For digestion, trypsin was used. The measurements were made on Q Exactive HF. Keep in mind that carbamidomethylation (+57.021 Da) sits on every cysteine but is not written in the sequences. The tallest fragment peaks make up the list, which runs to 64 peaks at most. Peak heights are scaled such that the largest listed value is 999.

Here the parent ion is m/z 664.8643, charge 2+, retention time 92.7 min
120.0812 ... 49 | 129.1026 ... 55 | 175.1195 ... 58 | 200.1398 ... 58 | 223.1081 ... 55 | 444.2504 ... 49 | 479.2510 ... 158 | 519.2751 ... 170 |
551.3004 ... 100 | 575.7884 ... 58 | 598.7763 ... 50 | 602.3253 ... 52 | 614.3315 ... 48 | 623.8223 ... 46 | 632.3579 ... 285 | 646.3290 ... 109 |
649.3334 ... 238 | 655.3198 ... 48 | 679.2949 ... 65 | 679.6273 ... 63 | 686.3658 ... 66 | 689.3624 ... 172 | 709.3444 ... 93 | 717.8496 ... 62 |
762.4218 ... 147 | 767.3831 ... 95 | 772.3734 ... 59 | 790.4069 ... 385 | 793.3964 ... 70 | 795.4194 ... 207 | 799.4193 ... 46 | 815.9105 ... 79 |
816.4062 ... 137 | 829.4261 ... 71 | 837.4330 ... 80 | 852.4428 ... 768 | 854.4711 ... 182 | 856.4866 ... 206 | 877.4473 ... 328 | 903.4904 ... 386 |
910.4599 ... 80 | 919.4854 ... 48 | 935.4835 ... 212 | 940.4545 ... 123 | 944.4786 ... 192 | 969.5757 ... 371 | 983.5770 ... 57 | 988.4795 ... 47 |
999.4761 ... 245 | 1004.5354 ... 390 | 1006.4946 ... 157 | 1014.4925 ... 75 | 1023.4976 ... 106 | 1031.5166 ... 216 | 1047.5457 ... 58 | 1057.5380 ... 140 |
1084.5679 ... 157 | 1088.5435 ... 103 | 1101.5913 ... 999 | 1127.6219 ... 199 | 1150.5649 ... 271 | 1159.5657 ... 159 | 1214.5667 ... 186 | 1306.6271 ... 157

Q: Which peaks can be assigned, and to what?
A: 175.1195 y1+ +R, 602.3253 y5+, 689.3624 y6+ +S, 790.4069 y7+ +T, 903.4904 y8+ +L, 1004.5354 y9+ +T, 1101.5913 y10+ +P, 551.3004 y10++, 1084.5679 y10-NH3+, 200.1398 a2+

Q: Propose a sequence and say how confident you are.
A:
1) NLPTLTSANELR: 99%

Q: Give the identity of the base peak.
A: m/z 1101.5913 is labelled y10+, which refers to the last 10 residues (PTLTSANELR), charge 1+.